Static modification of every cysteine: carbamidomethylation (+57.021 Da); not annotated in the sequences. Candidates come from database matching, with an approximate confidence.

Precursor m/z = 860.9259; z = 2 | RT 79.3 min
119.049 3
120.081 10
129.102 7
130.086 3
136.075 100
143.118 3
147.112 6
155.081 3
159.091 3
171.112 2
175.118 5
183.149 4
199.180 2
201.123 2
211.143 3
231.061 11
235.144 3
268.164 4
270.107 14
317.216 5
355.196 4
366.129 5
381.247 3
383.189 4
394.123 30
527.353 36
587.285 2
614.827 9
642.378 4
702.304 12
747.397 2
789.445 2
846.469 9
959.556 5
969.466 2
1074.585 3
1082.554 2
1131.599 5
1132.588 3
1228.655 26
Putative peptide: DDYVPGDIGFDPLGLK
Confidence in the match: uncertain
Other contenders: DDYVPGDLGFDPLGLK [uncertain]
Leucine and isoleucine cannot be told apart here.
Fragment annotation for the leading candidate: y1 (147.11), y3 (317.22), y5 (527.35), y6 (642.38), y7 (789.45), y8 (846.47), y9 (959.56), y10 (1074.59), y11 (1131.60), y12 (1228.66), y12^2+ (614.83), b2 (231.06), b3 (394.12), y1-H2O (129.10), y1-NH3 (130.09), a3 (366.13), IG-CO internal (143.12), PG internal (155.08), IG internal (171.11), PL-CO internal (183.15), PL internal (211.14), PLG internal (268.16), PGD internal (270.11), PLGL internal (381.25), PGDI internal (383.19), immonium F (120.08), immonium Y (136.08)

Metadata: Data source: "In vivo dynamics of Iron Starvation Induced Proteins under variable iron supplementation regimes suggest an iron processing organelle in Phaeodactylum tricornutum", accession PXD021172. Species: Phaeodactylum tricornutum. The sample: material: cells. Peptides were generated by digestion with trypsin. MS instrument: Q Exactive Plus.